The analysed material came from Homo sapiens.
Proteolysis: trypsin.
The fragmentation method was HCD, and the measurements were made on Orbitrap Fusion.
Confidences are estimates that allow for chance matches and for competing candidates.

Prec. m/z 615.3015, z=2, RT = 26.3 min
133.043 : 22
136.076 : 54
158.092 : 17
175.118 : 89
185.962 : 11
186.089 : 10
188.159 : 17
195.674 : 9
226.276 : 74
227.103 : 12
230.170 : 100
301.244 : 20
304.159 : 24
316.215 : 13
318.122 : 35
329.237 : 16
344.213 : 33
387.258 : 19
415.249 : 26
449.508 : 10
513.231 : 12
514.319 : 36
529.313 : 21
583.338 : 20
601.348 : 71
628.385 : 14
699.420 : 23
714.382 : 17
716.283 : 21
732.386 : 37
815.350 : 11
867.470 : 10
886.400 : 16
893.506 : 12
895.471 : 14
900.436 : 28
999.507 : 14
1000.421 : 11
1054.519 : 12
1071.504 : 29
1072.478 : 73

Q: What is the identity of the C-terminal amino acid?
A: Arginine, written R.

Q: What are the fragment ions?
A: immonium C(cam) = 133.043; immonium Y = 136.076; y1-NH3 = 158.092; y1 = 175.118; whole tag = 230.170; a1 = 316.215; y2-NH3 = 318.122; b1 = 344.213; a2 = 387.258; b2 = 415.249; b3 = 514.319; b4-H2O = 583.338; b4 = 601.348; b5-H2O = 714.382; y5 = 716.283; b5 = 732.386; y6 = 815.350; y7 = 886.400

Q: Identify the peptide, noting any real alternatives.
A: (tmt)-NAVSMYC(cam)R
Confidence: 0.99
Could also be: none

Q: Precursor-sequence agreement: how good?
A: The calculated m/z comes out at 615.3021, for an error of -0.9 ppm.